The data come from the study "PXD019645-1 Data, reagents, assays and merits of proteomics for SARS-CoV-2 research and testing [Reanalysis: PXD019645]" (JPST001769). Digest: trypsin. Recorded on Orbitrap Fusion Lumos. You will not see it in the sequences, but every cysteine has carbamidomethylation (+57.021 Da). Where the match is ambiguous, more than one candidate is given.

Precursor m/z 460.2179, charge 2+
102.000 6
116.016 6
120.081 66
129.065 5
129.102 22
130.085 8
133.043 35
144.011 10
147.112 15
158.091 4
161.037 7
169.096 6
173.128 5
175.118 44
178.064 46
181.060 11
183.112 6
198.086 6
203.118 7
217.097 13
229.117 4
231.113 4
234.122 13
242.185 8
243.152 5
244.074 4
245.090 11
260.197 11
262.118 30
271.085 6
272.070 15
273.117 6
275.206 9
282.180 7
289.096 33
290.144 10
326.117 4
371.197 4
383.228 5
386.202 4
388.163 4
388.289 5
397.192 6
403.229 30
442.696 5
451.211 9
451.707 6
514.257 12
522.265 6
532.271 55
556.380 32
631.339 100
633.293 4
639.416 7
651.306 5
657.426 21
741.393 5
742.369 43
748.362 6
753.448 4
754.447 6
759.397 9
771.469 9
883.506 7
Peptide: CQVELDR
Estimated confidence: firm
Formula: C36H62N12O14S; Theoretical neutral mass: 918.4229 Da; Mass error: -1.8 ppm; Matched intensity: 48%; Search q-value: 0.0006; Neutral mass: 918.421 Da
Assignments:
y(5): 631.339
y(4): 532.271
y(1): 175.118
y(6)-NH3: 742.369
a(1): 133.043
b(2): 289.096
y(3): 403.229
b(2)-NH3: 272.070
y(4)-H2O: 514.257
y(2): 290.144
y(6): 759.397
prec-H2O++: 451.211
prec-NH3++: 451.707
y(2)-NH3: 273.117
b(2)-H2O: 271.085
y(6)-H2O: 741.393
internal VE: 229.117
y(3)-NH3: 386.202
y(1)-NH3: 158.091
y(6)-H2O++: 371.197
b(3): 388.163